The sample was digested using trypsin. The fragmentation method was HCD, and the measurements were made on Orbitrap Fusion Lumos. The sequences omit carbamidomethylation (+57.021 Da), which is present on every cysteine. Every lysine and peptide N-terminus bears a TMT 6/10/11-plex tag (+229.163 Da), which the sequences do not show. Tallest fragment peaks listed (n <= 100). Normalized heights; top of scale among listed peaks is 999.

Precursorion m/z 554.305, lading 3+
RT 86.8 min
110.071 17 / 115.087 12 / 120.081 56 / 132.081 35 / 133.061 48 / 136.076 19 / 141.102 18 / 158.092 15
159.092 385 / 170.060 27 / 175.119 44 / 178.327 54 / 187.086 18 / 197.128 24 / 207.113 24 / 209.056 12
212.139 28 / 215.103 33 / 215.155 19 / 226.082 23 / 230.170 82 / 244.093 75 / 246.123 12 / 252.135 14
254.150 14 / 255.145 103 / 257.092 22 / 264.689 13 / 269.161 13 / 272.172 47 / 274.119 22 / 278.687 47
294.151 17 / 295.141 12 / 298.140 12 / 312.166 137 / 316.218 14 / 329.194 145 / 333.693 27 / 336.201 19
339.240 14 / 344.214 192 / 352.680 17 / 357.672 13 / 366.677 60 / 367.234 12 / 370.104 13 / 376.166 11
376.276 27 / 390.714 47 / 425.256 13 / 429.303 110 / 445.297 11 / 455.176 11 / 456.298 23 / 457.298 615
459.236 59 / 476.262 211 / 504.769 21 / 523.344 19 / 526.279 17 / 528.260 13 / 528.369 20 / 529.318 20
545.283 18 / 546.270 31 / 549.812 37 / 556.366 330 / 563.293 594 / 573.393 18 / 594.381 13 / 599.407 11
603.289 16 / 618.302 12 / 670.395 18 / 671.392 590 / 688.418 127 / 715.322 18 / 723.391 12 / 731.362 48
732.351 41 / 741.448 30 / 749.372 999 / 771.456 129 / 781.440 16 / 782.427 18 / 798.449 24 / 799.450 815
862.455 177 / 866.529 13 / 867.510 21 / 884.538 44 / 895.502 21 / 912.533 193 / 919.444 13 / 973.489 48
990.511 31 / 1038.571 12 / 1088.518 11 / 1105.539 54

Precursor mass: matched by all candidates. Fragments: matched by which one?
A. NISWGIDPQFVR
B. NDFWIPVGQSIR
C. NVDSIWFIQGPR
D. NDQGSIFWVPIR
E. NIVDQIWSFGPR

Answer: E, NIVDQIWSFGPR. Number of matched b and y ions: 3 for A, 3 for B, 4 for C, 5 for D and 15 for E.

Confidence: firm
Annotation: 120.081 immonium F | 158.092 y1-NH3 | 159.092 immonium W | 175.119 y1 | 215.103 int(VD) | 230.170 tag ion | 244.093 int(DQ) | 246.123 int(WS-CO) | 255.145 y2-NH3 | 272.172 y2 | 274.119 int(WS) | 312.166 y3-NH3 | 316.218 a1 | 329.194 y3 | 344.214 b1 | 366.677 y6-NH3^2 | 429.303 a2 | 457.298 b2 | 459.236 y4-NH3 | 476.262 y4 | 528.369 a3 | 545.283 y5-H2O | 546.270 y5-NH3 | 556.366 b3 | 563.293 y5 | 671.392 b4 | 731.362 y6-H2O | 732.351 y6-NH3 | 749.372 y6 | 771.456 a5 | 781.440 b5-H2O | 782.427 b5-NH3 | 799.450 b5 | 862.455 y7 | 884.538 a6 | 895.502 b6-NH3 | 912.533 b6 | 973.489 y8-NH3 | 990.511 y8 | 1088.518 y9-NH3 | 1105.539 y9